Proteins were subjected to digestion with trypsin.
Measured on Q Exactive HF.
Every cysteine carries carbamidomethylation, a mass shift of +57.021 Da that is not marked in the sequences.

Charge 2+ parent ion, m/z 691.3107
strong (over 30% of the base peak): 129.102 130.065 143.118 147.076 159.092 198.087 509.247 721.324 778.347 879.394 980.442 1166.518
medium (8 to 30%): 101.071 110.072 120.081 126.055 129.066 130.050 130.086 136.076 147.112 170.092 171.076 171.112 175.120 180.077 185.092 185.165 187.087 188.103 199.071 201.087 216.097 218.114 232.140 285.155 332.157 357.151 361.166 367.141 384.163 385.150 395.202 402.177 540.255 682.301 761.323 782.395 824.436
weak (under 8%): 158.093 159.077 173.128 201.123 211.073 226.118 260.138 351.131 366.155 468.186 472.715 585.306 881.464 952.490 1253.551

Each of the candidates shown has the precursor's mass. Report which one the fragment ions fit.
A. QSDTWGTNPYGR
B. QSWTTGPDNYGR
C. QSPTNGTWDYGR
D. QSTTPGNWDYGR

Answer: B
b and y ion matches: 6 for A, 13 for B, 6 for C and 6 for D.

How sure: very high
What each peak is: {"y1": 175.120, "y2": 232.140, "y3": 395.202, "y4": 509.247, "y6": 721.324, "y6^2": 361.166, "y7": 778.347, "y8": 879.394, "y9": 980.442, "y10": 1166.518, "y11": 1253.551, "b2": 216.097, "b3": 402.177, "y1-NH3": 158.093, "y7-NH3": 761.323, "b2-H2O": 198.087, "b2-NH3": 199.071, "b3-H2O": 384.163, "b3-NH3": 385.150, "a1": 101.071, "a2": 188.103, "precursor-H2O^2": 682.301, "TG internal": 159.077, "imm(Y)": 136.076, "imm(W)": 159.092}